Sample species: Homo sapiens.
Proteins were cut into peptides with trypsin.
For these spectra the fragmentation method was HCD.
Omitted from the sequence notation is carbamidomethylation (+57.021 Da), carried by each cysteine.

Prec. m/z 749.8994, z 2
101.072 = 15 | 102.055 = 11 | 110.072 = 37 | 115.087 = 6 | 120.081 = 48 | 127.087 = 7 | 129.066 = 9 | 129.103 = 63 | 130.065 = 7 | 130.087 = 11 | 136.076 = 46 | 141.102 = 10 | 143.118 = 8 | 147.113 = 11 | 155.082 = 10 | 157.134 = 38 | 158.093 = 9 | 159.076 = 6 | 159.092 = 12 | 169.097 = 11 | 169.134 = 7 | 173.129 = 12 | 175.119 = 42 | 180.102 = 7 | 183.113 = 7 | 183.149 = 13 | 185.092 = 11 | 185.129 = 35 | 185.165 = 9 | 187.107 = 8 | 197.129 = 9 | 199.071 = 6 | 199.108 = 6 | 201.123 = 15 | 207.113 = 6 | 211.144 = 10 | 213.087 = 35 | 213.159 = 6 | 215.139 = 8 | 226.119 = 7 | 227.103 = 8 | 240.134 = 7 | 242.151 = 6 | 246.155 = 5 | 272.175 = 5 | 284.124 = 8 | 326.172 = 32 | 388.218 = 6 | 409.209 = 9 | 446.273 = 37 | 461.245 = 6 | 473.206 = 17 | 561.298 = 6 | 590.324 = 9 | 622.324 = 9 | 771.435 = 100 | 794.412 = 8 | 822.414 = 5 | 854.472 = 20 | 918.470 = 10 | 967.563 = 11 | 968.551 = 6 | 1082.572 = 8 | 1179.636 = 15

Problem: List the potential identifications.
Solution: ALAPDLM[+15.9949]PLDLSAR
Conf.: 0.99

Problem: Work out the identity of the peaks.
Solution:
ion	m/z
a2	157.134
y1-NH3	158.093
y1	175.119
b2	185.129
y2	246.155
internal APD	284.124
internal PDL	326.172
y4	446.273
internal PDLM[+15.9949]	473.206
y5	561.298
y11-CH4SO++	590.324
y11++	622.324
y7	771.435
y8-CH4SO	854.472
y8	918.470
y9-CH4SO	967.563
y11-CH4SO	1179.636